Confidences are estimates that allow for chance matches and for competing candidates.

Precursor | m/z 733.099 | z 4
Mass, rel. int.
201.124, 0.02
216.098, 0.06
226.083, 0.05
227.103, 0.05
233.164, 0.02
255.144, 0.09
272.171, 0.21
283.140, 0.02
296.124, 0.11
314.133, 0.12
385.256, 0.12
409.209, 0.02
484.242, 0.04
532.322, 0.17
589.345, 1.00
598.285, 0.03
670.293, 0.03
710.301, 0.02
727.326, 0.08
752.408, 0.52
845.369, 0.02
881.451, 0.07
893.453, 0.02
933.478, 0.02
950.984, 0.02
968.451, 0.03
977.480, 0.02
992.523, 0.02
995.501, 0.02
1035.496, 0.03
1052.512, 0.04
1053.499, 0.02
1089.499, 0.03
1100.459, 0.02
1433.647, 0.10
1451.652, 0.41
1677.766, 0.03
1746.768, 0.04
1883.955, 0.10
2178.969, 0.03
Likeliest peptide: ATQGDFDHVEHTIPESLGNEYGFLPR (highly likely)
PTMs: none | Elemental formula: C130H189N35O43 | Intensity explained: 86% | Cleavages seen: 11 of 25 | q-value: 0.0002 | Protein match: HNH endonuclease 5 domain-containing protein (NVIE_028910, A0A060HVU0) | Residues: 208-233 | Protein's organism: Nitrososphaera viennensis | Precursor neutral mass: 2928.367 Da | Order not shown by the fragments: A1-E10, H11-I13, P14-E15, S16-L17, P25-R26
Peaks accounted for:
internal-SL 201.124
internal-PE 227.103
y2-NH3 255.144
y2 272.171
b3-H2O 283.140
internal-PES-H2O 296.124
internal-PES 314.133
y3 385.256
internal-PESLG 484.242
y4 532.322
y5 589.345
internal-PESLGN 598.285
y6 752.408
y7 881.451
y8-H2O 977.480
y8 995.501
y9-NH3 1035.496
y9 1052.512
b20++ 1089.499
b10 1100.459
b13-H2O 1433.647
b13 1451.652
b15 1677.766
b16-H2O 1746.768

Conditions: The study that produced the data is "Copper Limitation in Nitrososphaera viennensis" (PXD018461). Taxon: Nitrososphaera viennensis EN76. Conditions of this sample: strain: EN76; material: cells; treatment: copper limitation (TETA chelator); time: 13 days; extract: TRIzol protein extract. Digestion protease: trypsin. The instrument was Q Exactive Plus. Where isotope peaks gave a fragment's charge, it was converted to its singly charged m/z.